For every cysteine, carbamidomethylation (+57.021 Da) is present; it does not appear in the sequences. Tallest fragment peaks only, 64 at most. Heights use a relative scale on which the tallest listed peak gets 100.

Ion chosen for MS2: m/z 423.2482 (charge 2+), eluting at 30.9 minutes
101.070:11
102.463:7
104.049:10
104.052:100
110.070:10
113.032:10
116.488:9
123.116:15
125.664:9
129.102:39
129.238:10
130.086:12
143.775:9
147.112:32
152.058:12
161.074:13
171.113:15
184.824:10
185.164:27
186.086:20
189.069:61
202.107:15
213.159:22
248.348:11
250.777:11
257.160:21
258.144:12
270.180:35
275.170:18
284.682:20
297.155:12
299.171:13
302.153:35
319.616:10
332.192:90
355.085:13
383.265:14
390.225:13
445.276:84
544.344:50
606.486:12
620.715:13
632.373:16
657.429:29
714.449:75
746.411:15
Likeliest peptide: MGLVIGQK
Certainty: firm, 99%
Not ruled out: -
Calculated mass: 844.4841 Da; Precursor error: -2.6 ppm; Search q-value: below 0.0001; Observed mass: 844.482 Da; Residues whose order the peaks leave open: none
Peak labels: 104.052 -> immonium M, 332.192 -> y3, 445.276 -> y4, 714.449 -> y7, 189.069 -> b2, 544.344 -> y5, 129.102 -> y1-H2O, 302.153 -> b3, 270.180 -> int GLV, 147.112 -> y1, 657.429 -> y6, 185.164 -> int LV-CO, 213.159 -> int LV, 257.160 -> y2-H2O, 186.086 -> int GQ, 275.170 -> y2, 171.113 -> int GL, 383.265 -> int GLVI, 161.074 -> a2, 299.171 -> int IGQ, 258.144 -> y2-NH3, 130.086 -> y1-NH3, 101.070 -> immonium Q

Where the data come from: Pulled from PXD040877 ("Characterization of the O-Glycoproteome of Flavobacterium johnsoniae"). The sample was obtained from Flavobacterium johnsoniae UW101. Experimental condition: strain: UW101; extract: SDS-PAGE gel bands, trypsin digest. Digest: trypsin. Measurements were performed with Orbitrap Fusion Lumos as the instrument.